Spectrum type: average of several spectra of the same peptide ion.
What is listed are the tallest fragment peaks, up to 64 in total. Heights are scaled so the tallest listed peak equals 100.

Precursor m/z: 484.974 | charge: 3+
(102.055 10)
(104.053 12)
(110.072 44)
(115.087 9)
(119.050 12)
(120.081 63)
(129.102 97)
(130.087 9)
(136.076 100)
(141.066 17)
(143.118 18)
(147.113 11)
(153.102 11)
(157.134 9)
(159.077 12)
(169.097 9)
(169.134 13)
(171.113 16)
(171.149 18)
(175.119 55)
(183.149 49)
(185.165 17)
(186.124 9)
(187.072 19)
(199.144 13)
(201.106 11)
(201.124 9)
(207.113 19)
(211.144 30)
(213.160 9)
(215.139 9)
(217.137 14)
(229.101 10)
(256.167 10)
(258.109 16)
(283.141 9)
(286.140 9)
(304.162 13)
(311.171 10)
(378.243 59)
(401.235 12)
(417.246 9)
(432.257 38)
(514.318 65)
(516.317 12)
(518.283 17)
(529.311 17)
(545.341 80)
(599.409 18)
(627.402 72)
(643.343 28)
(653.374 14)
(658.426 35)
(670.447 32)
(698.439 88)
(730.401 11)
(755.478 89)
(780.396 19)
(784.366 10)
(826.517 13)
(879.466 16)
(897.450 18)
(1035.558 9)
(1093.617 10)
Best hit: RLMLLAPIIKER - 0.99
PTMs: none
Formula: C66H121N19O15S
Calculated mass: 1451.9010 Da
Explained intensity: 48%
Backbone bonds with an ion: 9 of 11
Species: Escherichia coli
Residues the ladder does not order: R1-M3
Fragment matches: {"y1": 175.119, "y2": 304.162, "y3": 432.257, "y4": 545.341, "y5": 658.426, "y6": 755.478, "y6^2": 378.243, "y7": 826.517, "b3": 401.235, "b4": 514.318, "b5": 627.402, "b6": 698.439, "a5": 599.409, "a6": 670.447, "internal AP": 169.097, "internal PI-CO": 183.149, "internal PI": 211.144, "imm E": 102.055, "imm M": 104.053}

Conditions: The sample comes from Escherichia coli. Fragmentation used: HCD.